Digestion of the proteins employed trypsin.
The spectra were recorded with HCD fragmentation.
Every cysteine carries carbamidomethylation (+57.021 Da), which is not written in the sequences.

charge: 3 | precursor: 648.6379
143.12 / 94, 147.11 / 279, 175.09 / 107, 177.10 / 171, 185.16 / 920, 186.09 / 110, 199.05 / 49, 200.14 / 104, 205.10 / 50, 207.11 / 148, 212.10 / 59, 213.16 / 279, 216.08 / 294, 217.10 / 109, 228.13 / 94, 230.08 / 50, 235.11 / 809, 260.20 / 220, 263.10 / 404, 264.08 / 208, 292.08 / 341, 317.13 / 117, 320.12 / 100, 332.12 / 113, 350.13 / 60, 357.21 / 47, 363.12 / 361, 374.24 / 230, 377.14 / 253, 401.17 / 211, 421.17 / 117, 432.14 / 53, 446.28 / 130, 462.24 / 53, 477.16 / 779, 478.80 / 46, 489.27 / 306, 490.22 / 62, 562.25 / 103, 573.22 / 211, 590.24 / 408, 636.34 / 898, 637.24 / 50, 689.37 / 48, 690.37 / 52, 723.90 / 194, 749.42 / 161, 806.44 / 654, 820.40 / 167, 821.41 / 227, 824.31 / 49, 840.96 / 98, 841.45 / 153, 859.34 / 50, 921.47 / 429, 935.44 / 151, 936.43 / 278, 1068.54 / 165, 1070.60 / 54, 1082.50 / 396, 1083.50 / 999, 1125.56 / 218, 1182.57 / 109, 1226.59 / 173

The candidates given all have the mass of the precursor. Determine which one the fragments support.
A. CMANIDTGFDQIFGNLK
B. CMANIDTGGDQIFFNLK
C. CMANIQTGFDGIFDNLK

Answer: C (CMANIQTGFDGIFDNLK). How many b and y ions does each candidate match? 7 for A, 7 for B and 15 for C.

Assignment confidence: near certain
Fragment matches: {"636.34": "y5", "235.11": "int FD-28", "477.16": "b4", "806.44": "y7", "921.47": "y8", "590.24": "b5", "263.10": "int FD", "363.12": "b3", "292.08": "b2", "489.27": "y4", "147.11": "y1", "377.14": "int FDN", "374.24": "y3", "260.20": "y2", "1125.56": "y10", "573.22": "b5-17", "264.08": "a2", "1226.59": "y11", "177.10": "int GF-28", "1068.54": "y9", "749.42": "y6", "421.17": "int TGFD", "317.13": "int MAN", "186.09": "int AN", "200.14": "int NI-28", "562.25": "a5", "320.12": "int GFD", "228.13": "int NI", "230.08": "int DN", "859.34": "b8-17", "205.10": "int GF", "357.21": "y3-17"}
Probably mixed in: IVFDMNEWLK [z=2] - b2 213.16, y3 446.28, y5 689.37, y6 820.40, y8 1082.50